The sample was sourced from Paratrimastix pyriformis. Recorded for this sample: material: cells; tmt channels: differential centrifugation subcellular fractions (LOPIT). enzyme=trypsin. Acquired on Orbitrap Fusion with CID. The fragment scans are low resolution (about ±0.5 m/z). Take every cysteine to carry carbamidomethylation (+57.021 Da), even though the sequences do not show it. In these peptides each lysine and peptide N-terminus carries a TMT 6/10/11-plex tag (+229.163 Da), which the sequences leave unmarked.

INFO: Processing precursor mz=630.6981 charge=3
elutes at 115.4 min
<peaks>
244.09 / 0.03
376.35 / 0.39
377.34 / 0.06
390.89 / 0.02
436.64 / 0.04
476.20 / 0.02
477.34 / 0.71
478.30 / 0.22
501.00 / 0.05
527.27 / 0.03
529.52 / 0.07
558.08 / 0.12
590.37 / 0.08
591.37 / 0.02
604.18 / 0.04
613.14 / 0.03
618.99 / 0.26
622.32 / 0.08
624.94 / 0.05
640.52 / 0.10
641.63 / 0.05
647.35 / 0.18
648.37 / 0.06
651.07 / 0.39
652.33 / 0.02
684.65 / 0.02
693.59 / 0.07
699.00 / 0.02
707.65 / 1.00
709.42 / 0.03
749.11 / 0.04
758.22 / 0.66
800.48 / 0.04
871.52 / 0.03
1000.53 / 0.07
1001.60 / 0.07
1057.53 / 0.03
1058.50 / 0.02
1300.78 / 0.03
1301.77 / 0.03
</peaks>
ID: LALICAEGGEGITK
Certainty: near certain, 99%
Not ruled out: none
Explained intensity: 84%; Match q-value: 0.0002; Species: Paratrimastix pyriformis; Observed mass: 1889.072 Da; Order not fixed by the main ion series: L1-L3
Fragment assignments: 376.35 is y1, 377.34 is y1 isotope, 477.34 is y2, 478.30 is y2 isotope, 501.00 is b7^2+, 527.27 is b3, 529.52 is b8^2+, 558.08 is b9^2+, 590.37 is y3, 591.37 is y3 isotope, 640.52 is b4, 641.63 is b4 isotope, 647.35 is y4, 648.37 is y4 isotope, 651.07 is b11^2+, 707.65 is b12^2+, 758.22 is b13^2+, 800.48 is b5, 871.52 is b6, 1000.53 is b7, 1057.53 is b8, 1058.50 is b8 isotope, 1300.78 is b11, 1301.77 is b11 isotope